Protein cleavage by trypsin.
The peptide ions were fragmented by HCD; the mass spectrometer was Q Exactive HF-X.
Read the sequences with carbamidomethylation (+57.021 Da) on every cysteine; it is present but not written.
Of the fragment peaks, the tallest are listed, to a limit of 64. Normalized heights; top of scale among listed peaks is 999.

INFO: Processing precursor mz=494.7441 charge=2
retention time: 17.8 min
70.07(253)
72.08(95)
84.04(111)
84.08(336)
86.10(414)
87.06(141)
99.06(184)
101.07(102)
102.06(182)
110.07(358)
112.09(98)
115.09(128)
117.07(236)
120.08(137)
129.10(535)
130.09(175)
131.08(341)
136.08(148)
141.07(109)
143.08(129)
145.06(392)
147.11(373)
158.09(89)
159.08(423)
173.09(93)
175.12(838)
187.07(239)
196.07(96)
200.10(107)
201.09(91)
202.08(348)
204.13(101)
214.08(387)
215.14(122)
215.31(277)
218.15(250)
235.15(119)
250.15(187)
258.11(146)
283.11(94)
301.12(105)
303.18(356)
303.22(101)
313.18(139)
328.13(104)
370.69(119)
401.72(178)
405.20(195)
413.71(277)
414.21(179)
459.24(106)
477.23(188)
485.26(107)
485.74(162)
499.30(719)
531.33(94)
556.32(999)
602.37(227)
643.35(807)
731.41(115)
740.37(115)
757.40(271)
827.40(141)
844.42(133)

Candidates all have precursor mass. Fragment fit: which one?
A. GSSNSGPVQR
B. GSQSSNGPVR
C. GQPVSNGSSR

Option A, GSSNSGPVQR. Matches among the b and y ions: 8 for A, 3 for B and 1 for C.

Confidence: 99%
Ions assigned:
ion	m/z
y5	556.32
y1	175.12
y6	643.35
y4	499.30
b2	145.06
b3-18	214.08
y2	303.18
int SN	202.08
y8-18^2+	413.71
y7	757.40
imm. P	70.07
a2	117.07
y8-17^2+	414.21
p-18^2+	485.74
imm. N	87.06
y8-17	827.40
y6-18^2+	313.18
y8	844.42
y7-17^2+	370.69
y7-17	740.37
imm. Q-17	84.04
b4-18	328.13
imm. Q	101.07
imm. R-17	112.09
imm. V	72.08
y1-17	158.09